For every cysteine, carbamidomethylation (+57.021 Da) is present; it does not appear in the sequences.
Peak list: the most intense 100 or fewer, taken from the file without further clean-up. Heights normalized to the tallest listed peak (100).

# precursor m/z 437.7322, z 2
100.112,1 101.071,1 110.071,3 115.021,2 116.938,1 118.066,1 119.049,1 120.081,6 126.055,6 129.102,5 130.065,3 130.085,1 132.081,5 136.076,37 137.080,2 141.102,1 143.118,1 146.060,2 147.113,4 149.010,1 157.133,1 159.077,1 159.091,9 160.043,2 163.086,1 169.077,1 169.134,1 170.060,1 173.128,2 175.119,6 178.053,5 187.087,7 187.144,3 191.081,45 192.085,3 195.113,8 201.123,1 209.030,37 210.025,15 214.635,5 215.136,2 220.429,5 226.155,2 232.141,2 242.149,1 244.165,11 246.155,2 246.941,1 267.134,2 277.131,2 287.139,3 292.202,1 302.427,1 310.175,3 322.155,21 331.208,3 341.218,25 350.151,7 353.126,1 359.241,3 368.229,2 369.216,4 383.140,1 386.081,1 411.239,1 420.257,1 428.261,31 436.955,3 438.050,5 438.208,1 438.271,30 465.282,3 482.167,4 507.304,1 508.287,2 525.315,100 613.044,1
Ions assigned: 175.119 y1 +R; 232.141 y2 +G; 331.208 y3 +V; 428.261 y4 +P; 214.635 y4++; 525.315 y5 +P; 350.151 b2 +YW; 411.239 y4-NH3; 508.287 y5-NH3; 322.155 a2; 195.113 internal-PP; 136.076 Imm-Y; 159.091 Imm-W; 137.080 Imm-Y isotope; 215.136 y4++ isotope
Sequences that fit:
1. YWPPVGR [very high, 99%]
Modifications: none
Calculated mass: 873.4497 Da
Intensity explained: 45%
Bond coverage: 5 of 6

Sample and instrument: Cleaved with trypsin. Note that the instrument was Orbitrap Fusion. Charge deconvolution was applied to those fragments whose charge was readable.